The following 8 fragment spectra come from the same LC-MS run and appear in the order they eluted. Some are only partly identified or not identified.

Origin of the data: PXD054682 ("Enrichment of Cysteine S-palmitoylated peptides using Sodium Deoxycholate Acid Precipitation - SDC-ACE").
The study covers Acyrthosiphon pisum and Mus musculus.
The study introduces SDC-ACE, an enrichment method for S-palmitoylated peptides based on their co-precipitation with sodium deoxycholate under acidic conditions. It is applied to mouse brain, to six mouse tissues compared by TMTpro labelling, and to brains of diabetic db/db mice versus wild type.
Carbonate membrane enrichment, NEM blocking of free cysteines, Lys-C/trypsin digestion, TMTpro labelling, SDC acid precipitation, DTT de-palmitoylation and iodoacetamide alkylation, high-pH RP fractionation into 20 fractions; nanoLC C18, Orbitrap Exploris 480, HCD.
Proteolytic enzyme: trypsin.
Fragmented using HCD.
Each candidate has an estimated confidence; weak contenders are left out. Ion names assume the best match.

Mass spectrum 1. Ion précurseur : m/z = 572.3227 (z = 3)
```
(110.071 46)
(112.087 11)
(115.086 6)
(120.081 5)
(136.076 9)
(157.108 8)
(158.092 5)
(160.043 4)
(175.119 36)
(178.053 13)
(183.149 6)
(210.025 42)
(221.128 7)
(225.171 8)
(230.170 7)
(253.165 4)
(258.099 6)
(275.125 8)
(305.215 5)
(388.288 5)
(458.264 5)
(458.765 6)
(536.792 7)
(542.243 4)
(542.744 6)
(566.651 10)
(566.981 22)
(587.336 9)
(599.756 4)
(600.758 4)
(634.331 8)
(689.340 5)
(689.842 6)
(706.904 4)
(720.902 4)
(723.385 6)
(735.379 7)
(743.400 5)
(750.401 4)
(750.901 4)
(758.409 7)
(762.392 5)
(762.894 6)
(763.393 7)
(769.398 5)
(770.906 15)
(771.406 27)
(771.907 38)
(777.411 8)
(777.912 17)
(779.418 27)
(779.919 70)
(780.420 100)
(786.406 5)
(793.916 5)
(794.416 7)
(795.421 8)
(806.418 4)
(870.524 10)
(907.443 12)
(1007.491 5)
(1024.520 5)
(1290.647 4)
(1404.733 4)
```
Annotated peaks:
y1	175.119
y10^2	723.385
b5	634.331
b6	735.379
b7	806.418
b9	1007.491
y1-18	157.108
y1-17	158.092
b2-17	253.165
prec-17^3	566.651
imm R-17	112.087
imm Y	136.076
whole tag	305.215
Sequence: RLSYNTASNK[TMTpro]TR
Confidence in the match: 85%
Next best: nothing close
Calculated monoisotopic mass: 1713.9447 Da
Explained intensity: 15%

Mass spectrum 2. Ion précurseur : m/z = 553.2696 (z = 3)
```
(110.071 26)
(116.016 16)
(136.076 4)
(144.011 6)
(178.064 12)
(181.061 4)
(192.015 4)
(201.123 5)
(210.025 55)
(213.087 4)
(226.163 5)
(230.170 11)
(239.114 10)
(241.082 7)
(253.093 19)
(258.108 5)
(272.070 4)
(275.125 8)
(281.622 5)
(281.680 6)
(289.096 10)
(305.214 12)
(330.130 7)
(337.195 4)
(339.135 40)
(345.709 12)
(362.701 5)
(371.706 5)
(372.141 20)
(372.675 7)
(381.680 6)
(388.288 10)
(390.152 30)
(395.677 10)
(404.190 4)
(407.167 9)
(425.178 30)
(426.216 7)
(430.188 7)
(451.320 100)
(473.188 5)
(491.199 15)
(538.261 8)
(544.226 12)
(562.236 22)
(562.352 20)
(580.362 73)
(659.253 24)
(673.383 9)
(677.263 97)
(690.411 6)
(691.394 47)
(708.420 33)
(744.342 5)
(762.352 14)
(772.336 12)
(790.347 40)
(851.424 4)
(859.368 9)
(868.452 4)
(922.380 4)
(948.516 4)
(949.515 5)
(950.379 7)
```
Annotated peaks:
y1	451.320
y1^2	226.163
y2	580.362
y3	708.420
y4	868.452
b2	253.093
b3	390.152
b4	491.199
b5	562.236
b5^2	281.622
b6	677.263
b6^2	339.135
b7	790.347
b7^2	395.677
b8	950.379
y2-18	562.352
y2-18^2	281.680
y3-18	690.411
y3-17	691.394
y3-18^2	345.709
y4-17	851.424
y4-17^2	426.216
b3-18	372.141
b4-18	473.188
b5-18	544.226
b6-18	659.253
b6-18^2	330.130
b7-18	772.336
a7	762.352
a8	922.380
HT internal	239.114
QE internal	258.108
HH internal	275.125
C[Carbamidomethyl]Q internal	289.096
HTAD internal	425.178
imm H	110.071
whole tag	305.214
Sequence: DHHTADLC[Carbamidomethyl]QEK[TMTpro]
Confidence in the match: 95%
Next best: nothing close
Calculated monoisotopic mass: 1656.7851 Da
Explained intensity: 78%

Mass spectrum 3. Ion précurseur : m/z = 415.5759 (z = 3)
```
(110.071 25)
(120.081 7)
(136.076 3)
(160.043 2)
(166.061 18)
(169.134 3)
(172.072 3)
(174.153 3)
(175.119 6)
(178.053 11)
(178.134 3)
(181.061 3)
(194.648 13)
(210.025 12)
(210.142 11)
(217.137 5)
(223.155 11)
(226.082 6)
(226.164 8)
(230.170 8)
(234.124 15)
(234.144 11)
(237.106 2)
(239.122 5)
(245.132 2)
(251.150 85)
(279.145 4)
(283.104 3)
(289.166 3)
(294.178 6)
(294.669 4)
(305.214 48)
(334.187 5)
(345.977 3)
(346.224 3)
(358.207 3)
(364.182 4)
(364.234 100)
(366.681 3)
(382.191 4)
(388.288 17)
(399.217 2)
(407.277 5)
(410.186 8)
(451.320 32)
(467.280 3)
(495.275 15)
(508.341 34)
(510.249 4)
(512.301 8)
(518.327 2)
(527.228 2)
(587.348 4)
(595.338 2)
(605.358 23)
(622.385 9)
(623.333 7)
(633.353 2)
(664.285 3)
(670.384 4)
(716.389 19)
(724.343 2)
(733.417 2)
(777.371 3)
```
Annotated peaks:
y1	451.320
y1^2	226.164
y2	508.341
y3	622.385
b2	251.150
b3	364.234
b4	495.275
b5	623.333
y3-17	605.358
y4-17	733.417
b3-18	346.224
b7-17	777.371
a2	223.155
a4	467.280
a5	595.338
NG internal	172.072
LM-28 internal	217.137
LM internal	245.132
HLM internal	382.191
HLMQ internal	510.249
imm H	110.071
whole tag	305.214
Sequence: IHLMQNGK[TMTpro]
Confidence in the match: 99%
Next best: nothing close
Calculated monoisotopic mass: 1243.7032 Da
Explained intensity: 63%

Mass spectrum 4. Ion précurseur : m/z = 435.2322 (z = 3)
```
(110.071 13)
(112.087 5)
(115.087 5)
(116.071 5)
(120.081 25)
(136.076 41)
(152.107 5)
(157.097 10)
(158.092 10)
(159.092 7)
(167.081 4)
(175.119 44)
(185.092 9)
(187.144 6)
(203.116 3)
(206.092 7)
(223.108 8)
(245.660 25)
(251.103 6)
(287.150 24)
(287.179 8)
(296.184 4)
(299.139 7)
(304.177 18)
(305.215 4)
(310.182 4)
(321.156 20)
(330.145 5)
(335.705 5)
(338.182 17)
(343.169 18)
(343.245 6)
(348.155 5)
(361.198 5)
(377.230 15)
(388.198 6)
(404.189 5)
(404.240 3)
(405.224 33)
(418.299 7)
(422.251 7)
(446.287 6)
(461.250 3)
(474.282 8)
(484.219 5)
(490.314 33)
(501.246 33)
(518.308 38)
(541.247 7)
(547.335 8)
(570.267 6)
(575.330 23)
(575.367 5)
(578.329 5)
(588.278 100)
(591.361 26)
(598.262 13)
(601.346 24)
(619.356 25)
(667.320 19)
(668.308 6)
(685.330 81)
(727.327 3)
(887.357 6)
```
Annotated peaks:
y1	175.119
y2	338.182
y3	501.246
y4	588.278
y5	685.330
y5^2	343.169
b2	304.177
b3	405.224
b3^2	203.116
b4	518.308
b5	619.356
b5^2	310.182
y1-17	158.092
y2-17	321.156
y3-17	484.219
y4-18	570.267
y5-18	667.320
y5-17	668.308
b2-17	287.150
b3-17	388.198
b5-18	601.346
a3	377.230
a4	490.314
a5	591.361
PS-28 internal	157.097
PS-18 internal	167.081
PS internal	185.092
SY-28 internal	223.108
SY internal	251.103
PSY-18 internal	330.145
PSY internal	348.155
imm R-17	112.087
imm F	120.081
imm Y	136.076
Sequence: FRTLTPSYYR
Confidence in the match: 99%
Next best: nothing close
Calculated monoisotopic mass: 1302.6721 Da
Explained intensity: 77%

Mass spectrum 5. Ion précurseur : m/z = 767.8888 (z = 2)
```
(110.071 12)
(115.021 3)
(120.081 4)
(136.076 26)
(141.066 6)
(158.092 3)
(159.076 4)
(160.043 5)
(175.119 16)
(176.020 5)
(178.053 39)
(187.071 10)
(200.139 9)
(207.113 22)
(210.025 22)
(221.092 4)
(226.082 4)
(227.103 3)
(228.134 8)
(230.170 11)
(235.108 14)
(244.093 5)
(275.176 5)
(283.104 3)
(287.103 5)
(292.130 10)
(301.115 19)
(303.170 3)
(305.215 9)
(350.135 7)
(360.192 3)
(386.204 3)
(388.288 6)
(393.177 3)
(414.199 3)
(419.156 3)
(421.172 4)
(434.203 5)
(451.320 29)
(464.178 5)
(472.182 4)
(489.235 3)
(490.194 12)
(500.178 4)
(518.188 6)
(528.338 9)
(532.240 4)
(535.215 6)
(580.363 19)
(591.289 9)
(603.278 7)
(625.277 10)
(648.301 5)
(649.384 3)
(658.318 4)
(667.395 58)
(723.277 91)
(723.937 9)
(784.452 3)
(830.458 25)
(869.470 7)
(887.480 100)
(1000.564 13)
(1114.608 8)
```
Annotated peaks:
y1	451.320
y2	580.363
y3	667.395
y4	830.458
y5	887.480
y6	1000.564
y7	1114.608
b2	235.108
b3	292.130
b4	421.172
b5	535.215
b6	648.301
y3-18	649.384
y5-18	869.470
b5-17	518.188
a2	207.113
a4	393.177
GE-28 internal	159.076
GE internal	187.071
NI-28 internal	200.139
YG internal	221.092
EN-18 internal	226.082
NI internal	228.134
EN internal	244.093
GEN-18 internal	283.104
GEN internal	301.115
YGE internal	350.135
GENI internal	414.199
YGEN internal	464.178
imm Y	136.076
whole tag	305.215
Sequence: AYGENIGYSEK[TMTpro]
Confidence in the match: 99%
Next best: nothing close
Calculated monoisotopic mass: 1533.7636 Da
Explained intensity: 58%

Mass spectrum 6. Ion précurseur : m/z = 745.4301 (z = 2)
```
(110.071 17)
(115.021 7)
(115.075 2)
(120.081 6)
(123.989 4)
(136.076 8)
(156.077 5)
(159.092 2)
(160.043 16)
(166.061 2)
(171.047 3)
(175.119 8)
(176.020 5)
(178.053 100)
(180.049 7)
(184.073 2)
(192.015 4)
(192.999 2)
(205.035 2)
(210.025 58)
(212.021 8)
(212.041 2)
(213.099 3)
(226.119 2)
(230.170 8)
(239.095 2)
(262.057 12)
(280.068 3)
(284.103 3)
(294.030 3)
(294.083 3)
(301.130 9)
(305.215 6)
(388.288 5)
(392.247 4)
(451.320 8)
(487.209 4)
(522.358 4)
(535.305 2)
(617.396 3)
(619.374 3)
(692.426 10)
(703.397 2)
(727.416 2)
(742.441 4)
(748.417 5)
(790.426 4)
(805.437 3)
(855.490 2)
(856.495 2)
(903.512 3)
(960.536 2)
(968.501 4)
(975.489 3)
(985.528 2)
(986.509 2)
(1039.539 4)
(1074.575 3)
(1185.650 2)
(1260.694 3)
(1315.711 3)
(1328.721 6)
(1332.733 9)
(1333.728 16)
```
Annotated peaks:
y1	451.320
y2	522.358
y4	742.441
y6	985.528
b1	392.247
b3	619.374
b4	748.417
b5	805.437
b6	968.501
b7	1039.539
imm Y	136.076
whole tag	305.215
Sequence: [TMTpro]-SLNEGYAK[TMTpro]
Confidence in the match: 85%
Next best: nothing close
Calculated monoisotopic mass: 1488.8433 Da
Explained intensity: 12%
Specificity: one end was not made by the enzyme

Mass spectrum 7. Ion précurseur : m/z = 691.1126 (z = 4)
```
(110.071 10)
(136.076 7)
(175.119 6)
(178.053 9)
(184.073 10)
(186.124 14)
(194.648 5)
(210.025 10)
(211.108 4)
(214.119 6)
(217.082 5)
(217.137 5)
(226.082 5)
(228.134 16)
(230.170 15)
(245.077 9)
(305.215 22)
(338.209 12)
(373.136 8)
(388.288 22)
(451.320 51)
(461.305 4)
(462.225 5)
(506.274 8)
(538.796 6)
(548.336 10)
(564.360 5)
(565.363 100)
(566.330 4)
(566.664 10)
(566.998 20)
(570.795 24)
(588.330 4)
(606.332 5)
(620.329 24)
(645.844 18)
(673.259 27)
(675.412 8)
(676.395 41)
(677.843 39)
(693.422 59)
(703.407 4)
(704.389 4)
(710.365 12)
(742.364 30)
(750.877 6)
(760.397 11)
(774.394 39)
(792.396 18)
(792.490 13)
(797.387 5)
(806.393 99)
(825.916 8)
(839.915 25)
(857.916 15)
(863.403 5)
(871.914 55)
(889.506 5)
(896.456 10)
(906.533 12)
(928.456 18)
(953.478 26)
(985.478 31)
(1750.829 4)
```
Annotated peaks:
y1	451.320
y2	565.363
y3	693.422
y4	792.490
y5	906.533
y9^2	704.389
b6^2	506.274
b7^2	570.795
b8^2	620.329
b9^2	677.843
b10^2	742.364
b11^2	806.393
b12^2	871.914
b13^2	928.456
b14^2	985.478
y2-17	548.336
y3-18	675.412
y3-17	676.395
y5-17	889.506
b11-18^2	797.387
b12-17^2	863.403
NV-28 internal	186.124
NV internal	214.119
DE-28 internal	217.082
LN internal	228.134
DE internal	245.077
DEQ internal	373.136
whole tag	305.215
Sequence: GRMSM[Oxidation]K[TMTpro]EVDEQMLNVQNK[TMTpro]
Confidence in the match: 50%
Next best: GRM[Oxidation]SMK[TMTpro]EVDEQMLNVQNK[TMTpro] (confidence 45%)
Same sequence; the site is what is uncertain.

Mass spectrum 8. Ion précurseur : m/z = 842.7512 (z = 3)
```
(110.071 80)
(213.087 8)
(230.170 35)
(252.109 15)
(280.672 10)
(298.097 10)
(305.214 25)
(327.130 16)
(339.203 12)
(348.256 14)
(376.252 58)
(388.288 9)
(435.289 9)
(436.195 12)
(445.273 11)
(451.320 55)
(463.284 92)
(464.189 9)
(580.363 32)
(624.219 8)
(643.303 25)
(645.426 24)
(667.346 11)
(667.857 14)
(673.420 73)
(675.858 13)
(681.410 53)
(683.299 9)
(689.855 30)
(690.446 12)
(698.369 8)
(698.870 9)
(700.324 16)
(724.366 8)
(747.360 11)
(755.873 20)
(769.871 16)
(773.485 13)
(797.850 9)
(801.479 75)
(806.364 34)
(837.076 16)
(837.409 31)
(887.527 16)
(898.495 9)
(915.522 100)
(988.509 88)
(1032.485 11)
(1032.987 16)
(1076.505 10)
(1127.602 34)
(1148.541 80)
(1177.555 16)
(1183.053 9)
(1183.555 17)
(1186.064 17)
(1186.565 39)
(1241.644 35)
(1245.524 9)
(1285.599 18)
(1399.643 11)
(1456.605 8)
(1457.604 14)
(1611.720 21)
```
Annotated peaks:
y1	451.320
y2	580.363
y3	681.410
y5	988.509
y6	1148.541
y7	1285.599
y7^2	643.303
y8	1399.643
y8^2	700.324
y10	1611.720
y10^2	806.364
y14^2	1032.485
b1	376.252
b2	463.284
b4	673.420
b5	801.479
b6	915.522
b8	1127.602
b9	1241.644
b10^2	689.855
b11^2	769.871
y10-17^2	797.850
b2-18	445.273
b6-17	898.495
a1	348.256
a2	435.289
a4	645.426
a5	773.485
a6	887.527
prec-17^3	837.076
PD internal	213.087
NH internal	252.109
HC[Carbamidomethyl] internal	298.097
NPD internal	327.130
PLQ internal	339.203
PDNH internal	464.189
PDNHC[Carbamidomethyl] internal	624.219
imm H	110.071
whole tag	305.214
prec-17^3 M+1	837.409
y14^2 M+1	1032.987
Sequence: [TMTpro]-ASPLQNPDNHC[Carbamidomethyl]FC[Carbamidomethyl]TEK[TMTpro]
Confidence in the match: 99%
Next best: nothing close
Calculated monoisotopic mass: 2525.2288 Da
Explained intensity: 80%
Specificity: one end was not made by the enzyme